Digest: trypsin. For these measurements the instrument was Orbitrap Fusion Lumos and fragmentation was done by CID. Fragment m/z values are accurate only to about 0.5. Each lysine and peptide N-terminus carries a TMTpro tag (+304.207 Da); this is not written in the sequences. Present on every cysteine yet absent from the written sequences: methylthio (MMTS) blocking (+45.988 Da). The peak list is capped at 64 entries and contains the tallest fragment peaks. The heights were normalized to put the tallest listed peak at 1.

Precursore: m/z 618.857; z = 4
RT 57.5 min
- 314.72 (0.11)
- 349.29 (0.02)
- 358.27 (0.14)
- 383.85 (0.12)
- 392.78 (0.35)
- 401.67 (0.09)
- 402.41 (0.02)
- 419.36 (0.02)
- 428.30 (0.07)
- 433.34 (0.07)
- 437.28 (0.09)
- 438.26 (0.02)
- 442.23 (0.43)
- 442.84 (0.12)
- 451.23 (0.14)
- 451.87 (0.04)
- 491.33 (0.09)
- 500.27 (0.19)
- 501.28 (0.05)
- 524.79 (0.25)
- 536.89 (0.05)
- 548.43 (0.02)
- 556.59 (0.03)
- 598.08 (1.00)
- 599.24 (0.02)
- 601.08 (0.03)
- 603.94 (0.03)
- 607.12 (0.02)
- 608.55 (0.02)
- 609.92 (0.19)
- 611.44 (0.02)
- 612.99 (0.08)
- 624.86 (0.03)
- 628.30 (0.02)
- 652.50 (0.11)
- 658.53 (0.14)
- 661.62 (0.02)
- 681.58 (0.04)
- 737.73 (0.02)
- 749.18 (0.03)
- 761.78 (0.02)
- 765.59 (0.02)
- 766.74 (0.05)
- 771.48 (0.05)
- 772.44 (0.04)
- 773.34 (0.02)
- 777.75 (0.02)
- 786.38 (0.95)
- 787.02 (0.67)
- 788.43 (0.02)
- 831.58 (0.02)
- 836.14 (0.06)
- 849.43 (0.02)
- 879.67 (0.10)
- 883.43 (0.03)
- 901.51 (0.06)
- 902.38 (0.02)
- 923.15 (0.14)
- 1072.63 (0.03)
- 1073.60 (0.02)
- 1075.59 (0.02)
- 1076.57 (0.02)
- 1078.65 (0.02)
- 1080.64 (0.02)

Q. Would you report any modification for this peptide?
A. No, nothing to report.

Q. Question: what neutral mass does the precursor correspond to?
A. From (m/z − 1.00728) × 4 we get 2471.399 Da.

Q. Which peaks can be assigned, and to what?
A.
mz,ion
500.27,y4
624.86,y8^2+
681.58,y9^2+
786.38,y11^2+
836.14,y12^2+
879.67,y13^2+
923.15,y14^2+
491.33,b2
628.30,b3
314.72,b3^2+
358.27,b4^2+
401.67,b5^2+
901.51,b6
451.23,b6^2+
612.99,b9^2+
658.53,b13^3+
883.43,b6-H2O
524.79,y11^3+ or y6^2+
501.28,y4 13C
902.38,b6 13C

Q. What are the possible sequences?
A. SVHSSVPLLNSKDPIDR (0.99)

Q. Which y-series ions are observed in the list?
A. y4, y8, y9, y11, y12, y13 and y14.

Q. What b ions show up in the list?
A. b2, b3, b4, b5, b6, b9 and b13.

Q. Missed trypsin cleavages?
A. The number of missed sites is 1: after K12.

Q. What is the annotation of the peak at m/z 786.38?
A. m/z 786.38: y11^2+, the last 11 residues (PLLNSKDPIDR), charge 2+.